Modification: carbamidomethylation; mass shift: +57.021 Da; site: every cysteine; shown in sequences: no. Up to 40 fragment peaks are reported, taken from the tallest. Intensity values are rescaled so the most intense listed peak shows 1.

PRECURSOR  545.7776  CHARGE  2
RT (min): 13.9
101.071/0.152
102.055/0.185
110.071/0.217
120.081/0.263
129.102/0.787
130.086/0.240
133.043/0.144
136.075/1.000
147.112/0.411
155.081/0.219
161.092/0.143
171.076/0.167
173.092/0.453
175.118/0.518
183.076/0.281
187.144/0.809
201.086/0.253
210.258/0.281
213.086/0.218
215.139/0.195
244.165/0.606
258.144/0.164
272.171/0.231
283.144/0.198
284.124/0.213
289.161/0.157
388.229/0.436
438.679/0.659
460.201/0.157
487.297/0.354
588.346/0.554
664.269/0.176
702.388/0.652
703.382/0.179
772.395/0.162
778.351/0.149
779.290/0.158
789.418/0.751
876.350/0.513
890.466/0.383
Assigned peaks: 175.118 y1, 388.229 y3, 487.297 y4, 588.346 y5, 702.388 y6, 789.418 y7, 890.466 y8, 201.086 b2, 772.395 y7-NH3, 183.076 b2-H2O, 284.124 b3-H2O, 102.055 a1, 173.092 a2
Candidate: EATSNTVNVR - 99%
Chemical formula: C43H75N15O18
Precursor error: -0.7 ppm
Cleavages seen: 7 of 9
Protein match: threonine--tRNA ligase (LOC116290783, A0A6P8HM74)
Residues: 708-717
Measured neutral mass: 1089.541 Da

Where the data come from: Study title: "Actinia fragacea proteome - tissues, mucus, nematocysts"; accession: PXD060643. This sample is of Actinia fragacea origin. Experimental condition: material: nematocysts; extract: SDT buffer protein extract, trypsin digest. Peptides were produced with trypsin as the protease. Instrument: Q Exactive HF.